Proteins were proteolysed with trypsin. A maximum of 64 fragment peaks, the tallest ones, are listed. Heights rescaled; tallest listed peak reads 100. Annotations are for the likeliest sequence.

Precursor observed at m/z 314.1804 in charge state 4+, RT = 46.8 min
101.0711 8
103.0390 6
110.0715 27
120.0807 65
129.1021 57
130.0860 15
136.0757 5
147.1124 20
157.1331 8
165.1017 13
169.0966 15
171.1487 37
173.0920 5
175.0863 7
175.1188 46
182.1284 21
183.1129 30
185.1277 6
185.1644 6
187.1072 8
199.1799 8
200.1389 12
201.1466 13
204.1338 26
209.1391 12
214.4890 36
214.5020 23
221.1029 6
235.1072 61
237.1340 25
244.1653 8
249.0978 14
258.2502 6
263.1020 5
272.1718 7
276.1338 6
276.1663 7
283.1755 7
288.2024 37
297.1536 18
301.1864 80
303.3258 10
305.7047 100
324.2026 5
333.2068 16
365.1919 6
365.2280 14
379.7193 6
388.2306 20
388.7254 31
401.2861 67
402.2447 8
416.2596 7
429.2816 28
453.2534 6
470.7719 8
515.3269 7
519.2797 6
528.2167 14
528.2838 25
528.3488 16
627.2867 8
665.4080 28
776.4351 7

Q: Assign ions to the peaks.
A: 147.1124 -> y1+ +K, 204.1338 -> y2+ +G, 301.1864 -> y3+ +P, 429.2816 -> y4+ +K, 528.3488 -> y5+ +V, 665.4080 -> y6+ +H, 333.2068 -> y6++, 470.7719 -> y8++ +FQ, 528.2838 -> y9++ +D, 129.1021 -> y1-H2O+, 130.0860 -> y1-NH3+, 187.1072 -> y2-NH3+, 283.1755 -> y3-H2O+, 776.4351 -> y7-NH3+, 388.7254 -> y7-NH3++, 519.2797 -> y9-H2O++, 171.1487 -> a2+, 365.1919 -> QHV internal, 365.2280 -> HVK internal, 528.2167 -> DFQH internal, 101.0711 -> Q immonium, 110.0715 -> H immonium, 120.0807 -> F immonium

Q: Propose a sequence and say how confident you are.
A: VVDFQHVKPGK
Confidence in the match: 99%
Other possibilities: none in contention